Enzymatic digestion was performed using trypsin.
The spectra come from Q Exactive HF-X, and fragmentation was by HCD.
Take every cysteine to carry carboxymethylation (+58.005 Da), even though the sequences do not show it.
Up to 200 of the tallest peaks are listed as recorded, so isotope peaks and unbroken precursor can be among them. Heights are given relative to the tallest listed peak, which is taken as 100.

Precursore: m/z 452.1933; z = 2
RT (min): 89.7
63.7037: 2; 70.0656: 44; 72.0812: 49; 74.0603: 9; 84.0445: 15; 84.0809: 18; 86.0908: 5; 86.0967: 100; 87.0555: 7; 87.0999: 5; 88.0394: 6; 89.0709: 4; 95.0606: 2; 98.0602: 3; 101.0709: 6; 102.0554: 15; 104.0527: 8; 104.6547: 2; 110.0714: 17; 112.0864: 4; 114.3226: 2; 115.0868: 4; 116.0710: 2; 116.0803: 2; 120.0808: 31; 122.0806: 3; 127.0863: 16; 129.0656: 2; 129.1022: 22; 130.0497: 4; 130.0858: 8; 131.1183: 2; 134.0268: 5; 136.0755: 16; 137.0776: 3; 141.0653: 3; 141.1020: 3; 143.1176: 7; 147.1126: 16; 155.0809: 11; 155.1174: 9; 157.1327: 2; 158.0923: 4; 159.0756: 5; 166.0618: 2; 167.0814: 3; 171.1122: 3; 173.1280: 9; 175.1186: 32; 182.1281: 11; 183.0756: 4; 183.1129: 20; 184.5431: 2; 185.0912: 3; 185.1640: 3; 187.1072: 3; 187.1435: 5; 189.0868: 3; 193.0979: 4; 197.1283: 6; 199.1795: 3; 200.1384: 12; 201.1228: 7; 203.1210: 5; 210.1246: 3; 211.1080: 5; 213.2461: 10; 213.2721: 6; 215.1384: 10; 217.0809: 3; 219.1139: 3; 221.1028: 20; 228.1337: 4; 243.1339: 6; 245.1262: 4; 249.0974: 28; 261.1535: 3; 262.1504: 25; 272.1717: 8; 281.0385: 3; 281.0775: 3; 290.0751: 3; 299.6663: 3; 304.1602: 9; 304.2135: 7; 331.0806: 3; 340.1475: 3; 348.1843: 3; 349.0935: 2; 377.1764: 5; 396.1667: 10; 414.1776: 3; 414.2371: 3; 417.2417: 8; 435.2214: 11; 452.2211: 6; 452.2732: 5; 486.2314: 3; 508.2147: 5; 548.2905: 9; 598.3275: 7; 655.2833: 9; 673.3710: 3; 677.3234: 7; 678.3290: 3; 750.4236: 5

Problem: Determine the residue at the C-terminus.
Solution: R, that is, arginine.

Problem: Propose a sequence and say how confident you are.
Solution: {"[Gln->pyro-Glu]-QHFMDSR": 0.99}

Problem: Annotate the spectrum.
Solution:
84.0445 a1
88.0394 imm(D)
101.0709 imm(Q)
104.0527 imm(M)
110.0714 imm(H)
112.0864 imm(R-NH3)
120.0808 imm(F)
158.0923 y1-NH3
175.1186 y1
221.1028 a2
245.1262 y2-NH3
249.0974 b2
262.1504 y2
377.1764 y3
396.1667 b3
508.2147 y4
655.2833 y5

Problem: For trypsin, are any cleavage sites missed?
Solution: Missed cleavages: none.